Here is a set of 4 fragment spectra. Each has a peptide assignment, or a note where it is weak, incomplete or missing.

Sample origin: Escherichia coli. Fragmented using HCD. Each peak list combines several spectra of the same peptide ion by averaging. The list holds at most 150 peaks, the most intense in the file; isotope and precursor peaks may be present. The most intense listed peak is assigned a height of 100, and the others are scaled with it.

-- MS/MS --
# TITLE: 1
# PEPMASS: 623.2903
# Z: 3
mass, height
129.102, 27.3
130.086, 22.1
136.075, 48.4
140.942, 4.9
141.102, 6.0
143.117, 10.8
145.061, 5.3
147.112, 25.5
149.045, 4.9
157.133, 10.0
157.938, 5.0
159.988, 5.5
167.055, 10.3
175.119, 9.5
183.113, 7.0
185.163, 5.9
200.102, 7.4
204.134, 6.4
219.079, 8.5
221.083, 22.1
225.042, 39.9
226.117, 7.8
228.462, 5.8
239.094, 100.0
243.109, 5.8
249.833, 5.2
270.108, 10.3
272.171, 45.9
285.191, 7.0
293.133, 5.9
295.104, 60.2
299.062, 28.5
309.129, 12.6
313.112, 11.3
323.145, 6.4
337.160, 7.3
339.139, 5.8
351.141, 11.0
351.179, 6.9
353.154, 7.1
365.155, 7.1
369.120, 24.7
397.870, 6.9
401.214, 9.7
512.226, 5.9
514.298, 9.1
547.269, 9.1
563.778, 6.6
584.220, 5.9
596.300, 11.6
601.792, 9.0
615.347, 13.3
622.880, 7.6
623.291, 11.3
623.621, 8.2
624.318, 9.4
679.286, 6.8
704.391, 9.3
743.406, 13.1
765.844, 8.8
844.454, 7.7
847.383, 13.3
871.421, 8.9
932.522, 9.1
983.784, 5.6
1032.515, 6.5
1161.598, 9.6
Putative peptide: DMEM[Oxidation]LAPGYTQTLEPR - possible; DM[Oxidation]EMLAPGYTQTLEPR - possible
Protein match: LPS-assembly protein LptD (lptD, P31554)
Peaks accounted for, assuming the first: y(1) = 175.119, y(2) = 272.171, y(3) = 401.214, y(4) = 514.298, y(5) = 615.347, y(6) = 743.406, y(7) = 844.454, y(10) = 1161.598, a(2) = 219.079, precursor^3+ = 623.291, int APG = 226.117, Y immonium = 136.075, precursor^3+ isotope = 623.621

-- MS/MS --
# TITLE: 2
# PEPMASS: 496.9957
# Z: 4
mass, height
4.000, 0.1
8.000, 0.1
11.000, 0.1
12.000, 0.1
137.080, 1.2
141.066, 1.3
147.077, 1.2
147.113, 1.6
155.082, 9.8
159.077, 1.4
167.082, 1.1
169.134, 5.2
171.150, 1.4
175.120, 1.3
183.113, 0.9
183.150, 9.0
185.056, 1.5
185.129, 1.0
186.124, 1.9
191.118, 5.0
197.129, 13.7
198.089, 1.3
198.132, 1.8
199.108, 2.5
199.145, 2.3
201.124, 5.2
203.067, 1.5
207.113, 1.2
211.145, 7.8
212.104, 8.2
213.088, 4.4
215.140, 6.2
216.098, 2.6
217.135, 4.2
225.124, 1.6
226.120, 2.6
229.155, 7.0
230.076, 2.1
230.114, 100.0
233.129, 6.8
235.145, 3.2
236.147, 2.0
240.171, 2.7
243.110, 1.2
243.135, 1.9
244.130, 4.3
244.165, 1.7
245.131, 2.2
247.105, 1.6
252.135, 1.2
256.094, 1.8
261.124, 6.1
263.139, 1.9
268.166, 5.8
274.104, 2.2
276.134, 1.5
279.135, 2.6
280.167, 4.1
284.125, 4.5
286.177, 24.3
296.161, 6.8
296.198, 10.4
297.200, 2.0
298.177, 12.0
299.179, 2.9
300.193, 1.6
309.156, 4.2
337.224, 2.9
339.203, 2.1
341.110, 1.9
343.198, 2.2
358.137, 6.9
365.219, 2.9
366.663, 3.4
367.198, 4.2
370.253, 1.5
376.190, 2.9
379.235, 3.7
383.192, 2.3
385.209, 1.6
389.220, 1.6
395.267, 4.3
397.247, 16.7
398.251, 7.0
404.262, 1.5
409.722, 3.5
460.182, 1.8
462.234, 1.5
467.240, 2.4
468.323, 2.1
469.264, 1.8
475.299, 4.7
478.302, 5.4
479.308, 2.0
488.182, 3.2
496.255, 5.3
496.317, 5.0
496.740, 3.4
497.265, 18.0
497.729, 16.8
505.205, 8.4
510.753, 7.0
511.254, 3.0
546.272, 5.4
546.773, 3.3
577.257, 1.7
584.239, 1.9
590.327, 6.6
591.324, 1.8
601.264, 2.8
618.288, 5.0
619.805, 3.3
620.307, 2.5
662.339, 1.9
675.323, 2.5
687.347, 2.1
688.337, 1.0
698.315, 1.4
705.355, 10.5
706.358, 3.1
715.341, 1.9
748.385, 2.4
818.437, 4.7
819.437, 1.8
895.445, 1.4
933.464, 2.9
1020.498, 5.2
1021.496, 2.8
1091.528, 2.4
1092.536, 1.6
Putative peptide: ELAAFSQFASDLDDATRK - confident
Mods: none
Protein match: ATP synthase subunit alpha (atpA, P0ABB0)
Peaks accounted for: y(1) = 147.113, y(3) = 404.262, y(4) = 475.299, y(5) = 590.327, y(6) = 705.355, y(7) = 818.437, y(7)^2+ = 409.722, y(8) = 933.464, y(8)^2+ = 467.240, y(9) = 1020.498, y(9)^2+ = 510.753, y(10) = 1091.528, y(10)^2+ = 546.272, y(11)^2+ = 619.805, b(2) = 243.135, b(4) = 385.209, y(6)-H2O = 687.347, y(12)-NH3^2+ = 675.323, b(2)-H2O = 225.124, b(3)-H2O = 296.161, b(4)-H2O = 367.198, a(2) = 215.140, a(3) = 286.177, int ASD-H2O = 256.094, int ASD = 274.104, y(9)^2+ isotope = 511.254, y(10)^2+ isotope = 546.773, y(5) isotope = 591.324, y(11)^2+ isotope = 620.307, y(6) isotope = 706.358, y(7) isotope = 819.437, y(9) isotope = 1021.496, y(10) isotope = 1092.536

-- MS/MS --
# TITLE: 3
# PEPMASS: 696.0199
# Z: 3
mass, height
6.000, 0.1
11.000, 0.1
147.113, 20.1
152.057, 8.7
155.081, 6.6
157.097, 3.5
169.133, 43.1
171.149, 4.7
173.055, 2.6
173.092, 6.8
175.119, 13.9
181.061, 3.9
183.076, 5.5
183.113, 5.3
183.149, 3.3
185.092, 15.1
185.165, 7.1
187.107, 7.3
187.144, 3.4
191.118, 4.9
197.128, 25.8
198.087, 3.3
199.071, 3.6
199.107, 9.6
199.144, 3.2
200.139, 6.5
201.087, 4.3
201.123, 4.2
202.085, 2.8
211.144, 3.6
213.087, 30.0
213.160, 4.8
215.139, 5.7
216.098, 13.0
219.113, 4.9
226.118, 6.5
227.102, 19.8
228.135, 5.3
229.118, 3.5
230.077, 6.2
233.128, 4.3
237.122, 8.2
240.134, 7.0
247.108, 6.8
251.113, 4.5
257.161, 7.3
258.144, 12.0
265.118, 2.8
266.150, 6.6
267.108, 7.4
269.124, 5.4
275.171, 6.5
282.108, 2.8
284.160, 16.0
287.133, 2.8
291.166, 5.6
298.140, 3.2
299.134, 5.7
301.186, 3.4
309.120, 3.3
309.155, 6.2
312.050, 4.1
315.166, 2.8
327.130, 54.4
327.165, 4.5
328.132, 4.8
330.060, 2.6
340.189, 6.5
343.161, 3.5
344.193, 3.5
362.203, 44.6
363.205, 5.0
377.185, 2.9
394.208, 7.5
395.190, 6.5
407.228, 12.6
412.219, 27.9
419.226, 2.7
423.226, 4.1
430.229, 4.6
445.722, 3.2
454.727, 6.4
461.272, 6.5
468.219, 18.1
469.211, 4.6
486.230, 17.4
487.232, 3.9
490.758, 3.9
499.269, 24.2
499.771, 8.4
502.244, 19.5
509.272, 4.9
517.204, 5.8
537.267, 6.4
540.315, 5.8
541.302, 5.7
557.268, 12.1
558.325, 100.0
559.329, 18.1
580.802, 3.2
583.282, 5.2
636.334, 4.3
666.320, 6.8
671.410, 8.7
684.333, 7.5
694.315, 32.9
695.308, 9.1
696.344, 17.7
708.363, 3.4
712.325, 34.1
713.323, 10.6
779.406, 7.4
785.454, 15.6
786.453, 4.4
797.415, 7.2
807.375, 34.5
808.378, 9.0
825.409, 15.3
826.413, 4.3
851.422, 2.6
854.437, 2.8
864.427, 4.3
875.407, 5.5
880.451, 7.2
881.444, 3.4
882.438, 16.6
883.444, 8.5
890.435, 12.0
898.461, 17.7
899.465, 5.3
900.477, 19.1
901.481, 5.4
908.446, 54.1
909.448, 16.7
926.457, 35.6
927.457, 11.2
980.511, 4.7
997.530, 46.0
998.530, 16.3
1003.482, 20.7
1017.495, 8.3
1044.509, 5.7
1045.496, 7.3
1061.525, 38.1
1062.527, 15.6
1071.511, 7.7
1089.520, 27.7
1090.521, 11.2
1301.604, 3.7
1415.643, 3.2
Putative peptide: EAERPEITYPDNLPVSQK - confident
Mods: none
Peaks accounted for: y(1) = 147.113, y(2) = 275.171, y(3) = 362.203, y(4) = 461.272, y(5) = 558.325, y(6) = 671.410, y(7) = 785.454, y(8) = 900.477, y(9) = 997.530, y(9)^2+ = 499.269, y(10)^2+ = 580.802, b(2) = 201.087, b(4) = 486.230, b(5) = 583.282, b(6) = 712.325, b(7) = 825.409, b(8) = 926.457, b(9) = 1089.520, b(11) = 1301.604, b(12) = 1415.643, y(2)-H2O = 257.161, y(2)-NH3 = 258.144, y(3)-H2O = 344.193, y(5)-H2O = 540.315, y(5)-NH3 = 541.302, y(9)-NH3 = 980.511, y(9)-NH3^2+ = 490.758, b(2)-H2O = 183.076, b(4)-H2O = 468.219, b(6)-H2O = 694.315, b(8)-H2O = 908.446, b(8)-H2O^2+ = 454.727, b(9)-H2O = 1071.511, a(2) = 173.092, a(6) = 684.333, a(7) = 797.415, a(8) = 898.461, a(9) = 1061.525, int PV-CO = 169.133, int LP-CO = 183.149, int PD-CO = 185.092, int VS = 187.107, int IT-CO = 187.144, int PV = 197.128, int SQ-H2O = 198.087, int PE-CO = 199.107, int NL-CO = 200.139, int DN-CO = 202.085, int LP = 211.144, int PD = 213.087, int IT = 215.139, int SQ = 216.098, int PE = 227.102, int NL = 228.135, int DN = 230.077, int TY-CO = 237.122, int TY-H2O = 247.108, int TY = 265.118, int PVS-H2O = 266.150, int PVS = 284.160, int VSQ = 315.166, int PDN = 327.130, int PEI = 340.189, int DNL = 343.161, int PVSQ = 412.219, int PDNLP = 537.267, int PDNLPV = 636.334, int PDN isotope = 328.132, y(3) isotope = 363.205, b(4) isotope = 487.232, y(9)^2+ isotope = 499.771, y(5) isotope = 559.329, b(6)-H2O isotope = 695.308, b(6) isotope = 713.323, y(7) isotope = 786.453, b(7) isotope = 826.413, a(8) isotope = 899.465, y(8) isotope = 901.481, b(8)-H2O isotope = 909.448, b(8) isotope = 927.457, y(9) isotope = 998.530, a(9) isotope = 1062.527, b(9) isotope = 1090.521

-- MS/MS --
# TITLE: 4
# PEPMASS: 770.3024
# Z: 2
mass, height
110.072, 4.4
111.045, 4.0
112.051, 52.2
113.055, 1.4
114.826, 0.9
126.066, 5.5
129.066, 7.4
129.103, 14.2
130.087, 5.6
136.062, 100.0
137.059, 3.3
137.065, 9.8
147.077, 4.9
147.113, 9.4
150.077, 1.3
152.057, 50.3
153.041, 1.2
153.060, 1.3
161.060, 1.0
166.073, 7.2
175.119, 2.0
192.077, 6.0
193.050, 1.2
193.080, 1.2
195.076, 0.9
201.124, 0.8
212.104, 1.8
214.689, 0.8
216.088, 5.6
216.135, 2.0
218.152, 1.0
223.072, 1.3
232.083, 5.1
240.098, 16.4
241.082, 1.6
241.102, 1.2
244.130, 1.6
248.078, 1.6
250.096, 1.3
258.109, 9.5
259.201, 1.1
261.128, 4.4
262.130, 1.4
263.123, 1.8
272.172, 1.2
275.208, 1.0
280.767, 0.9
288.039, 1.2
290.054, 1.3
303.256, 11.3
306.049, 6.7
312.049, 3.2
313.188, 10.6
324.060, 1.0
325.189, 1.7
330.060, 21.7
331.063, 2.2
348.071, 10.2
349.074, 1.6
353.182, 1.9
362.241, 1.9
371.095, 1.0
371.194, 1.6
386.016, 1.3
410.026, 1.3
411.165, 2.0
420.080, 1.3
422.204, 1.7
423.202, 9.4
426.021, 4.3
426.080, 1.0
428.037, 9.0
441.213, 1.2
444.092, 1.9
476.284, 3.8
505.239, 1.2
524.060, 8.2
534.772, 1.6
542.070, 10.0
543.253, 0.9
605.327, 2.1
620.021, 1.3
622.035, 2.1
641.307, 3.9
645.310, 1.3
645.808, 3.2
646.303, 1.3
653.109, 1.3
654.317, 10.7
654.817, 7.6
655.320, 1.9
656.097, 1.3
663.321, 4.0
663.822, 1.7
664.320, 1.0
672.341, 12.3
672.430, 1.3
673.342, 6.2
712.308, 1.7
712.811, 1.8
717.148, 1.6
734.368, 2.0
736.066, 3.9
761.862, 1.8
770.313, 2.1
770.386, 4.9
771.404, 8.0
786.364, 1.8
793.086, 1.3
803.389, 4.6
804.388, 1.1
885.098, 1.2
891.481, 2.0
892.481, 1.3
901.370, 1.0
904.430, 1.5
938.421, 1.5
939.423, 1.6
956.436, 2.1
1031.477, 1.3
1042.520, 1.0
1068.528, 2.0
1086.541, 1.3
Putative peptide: EQLS[Phospho]TS[Phospho]EENSKK - likely; EQLS[Phospho]T[Phospho]SEENSKK - unlikely
Peaks accounted for, assuming the first: y(1) = 147.113, y(2) = 275.208, y(3) = 362.241, y(4) = 476.284, y(5) = 605.327, y(6) = 734.368, y(7) = 901.370, b(2) = 258.109, b(3) = 371.194, y(1)-H2O = 129.103, y(1)-NH3 = 130.087, y(7)-H3PO4 = 803.389, b(2)-H2O = 240.098, b(2)-NH3 = 241.082, b(3)-H2O = 353.182, precursor^2+ = 770.313, b(2)-H2O isotope = 241.102, y(7)-H3PO4 isotope = 804.388